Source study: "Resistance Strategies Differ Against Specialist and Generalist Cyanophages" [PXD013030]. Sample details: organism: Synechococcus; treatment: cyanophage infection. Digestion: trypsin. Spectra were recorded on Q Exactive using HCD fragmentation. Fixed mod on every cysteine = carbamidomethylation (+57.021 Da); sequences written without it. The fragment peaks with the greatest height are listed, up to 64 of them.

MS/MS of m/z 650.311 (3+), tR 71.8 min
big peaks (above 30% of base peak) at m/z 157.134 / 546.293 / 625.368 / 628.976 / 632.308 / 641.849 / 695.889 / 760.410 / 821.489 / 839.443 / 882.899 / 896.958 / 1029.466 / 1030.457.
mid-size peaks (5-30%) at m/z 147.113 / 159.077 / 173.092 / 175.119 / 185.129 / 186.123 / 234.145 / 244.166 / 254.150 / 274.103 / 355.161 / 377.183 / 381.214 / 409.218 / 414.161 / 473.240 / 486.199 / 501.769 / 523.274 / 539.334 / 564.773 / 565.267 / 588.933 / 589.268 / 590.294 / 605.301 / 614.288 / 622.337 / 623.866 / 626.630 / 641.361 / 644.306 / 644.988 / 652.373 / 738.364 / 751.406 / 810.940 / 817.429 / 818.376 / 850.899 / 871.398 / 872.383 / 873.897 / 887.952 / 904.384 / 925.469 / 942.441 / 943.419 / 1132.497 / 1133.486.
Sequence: AIEM[Oxidation]GRDDLDGKPEQMK (probable)
Chemical formula: C79H133N23O30S2
Calculated mass: 1947.9030 Da
Matched intensity: 35%
Order not shown by the fragments: M4-D8, L9-D10, P13-M16
Fragment matches: 147.113 = y1 | 157.134 = a2 | 185.129 = b2 | 355.161 = internal-PEQ | 409.218 = y7^2+ | 486.199 = internal-PEQM | 523.274 = y9^2+ | 588.933 = y15^3+ | 589.268 = y15^3+ iso1 | 626.630 = y16^3+ | 628.976 = parent-64^3+ | 632.308 = y5 | 644.306 = parent-18^3+ | 760.410 = y6 | 817.429 = y7 | 818.376 = y14^2+ | 850.899 = y15-64^2+ | 873.897 = y15-18^2+ | 882.899 = y15^2+ | 904.384 = b8 | 1132.497 = b10
Apparently also in the isolation window: ATVSASM[Oxidation]NAAFSK (2+, m/z 650.81): 173.092 = b2 | 234.145 = y2 | 381.214 = y3 | 871.398 = y8 | 942.441 = y9 | 1029.466 = y10